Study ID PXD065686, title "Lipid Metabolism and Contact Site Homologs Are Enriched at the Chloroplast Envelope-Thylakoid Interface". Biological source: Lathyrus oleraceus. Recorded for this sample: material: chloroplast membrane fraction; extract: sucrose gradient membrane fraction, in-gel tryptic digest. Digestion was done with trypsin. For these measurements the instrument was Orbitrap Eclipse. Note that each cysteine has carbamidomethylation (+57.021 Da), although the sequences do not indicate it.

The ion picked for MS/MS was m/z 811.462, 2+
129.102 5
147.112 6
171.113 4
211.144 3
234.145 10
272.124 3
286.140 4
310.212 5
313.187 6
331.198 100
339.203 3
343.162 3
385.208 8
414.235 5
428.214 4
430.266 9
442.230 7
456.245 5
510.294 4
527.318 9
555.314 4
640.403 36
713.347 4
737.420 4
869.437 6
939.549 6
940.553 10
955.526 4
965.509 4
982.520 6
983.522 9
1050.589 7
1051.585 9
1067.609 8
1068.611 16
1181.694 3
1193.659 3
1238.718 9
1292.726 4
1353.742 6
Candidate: LGVDGIQEGIPLVPSK, probability 99%
PTMs: none
Elemental formula: C73H124N18O23
Cleavages seen: 11 of 15
Observed mass: 1620.909 Da
Matched peaks: 147.11 [y1]; 234.15 [y2]; 331.20 [y3]; 430.27 [y4]; 640.40 [y6]; 939.55 [y9]; 1067.61 [y10]; 171.11 [b2]; 385.21 [b4]; 442.23 [b5]; 555.31 [b6]; 869.44 [b9]; 982.52 [b10]; 129.10 [y1-H2O]; 313.19 [y3-H2O]; 1050.59 [y10-NH3]; 414.24 [a5]; 527.32 [a6]; 211.14 [internal IP]; 272.12 [internal GVD]; 286.14 [internal DGI]; 310.21 [internal PLV]; 428.21 [internal GIQE]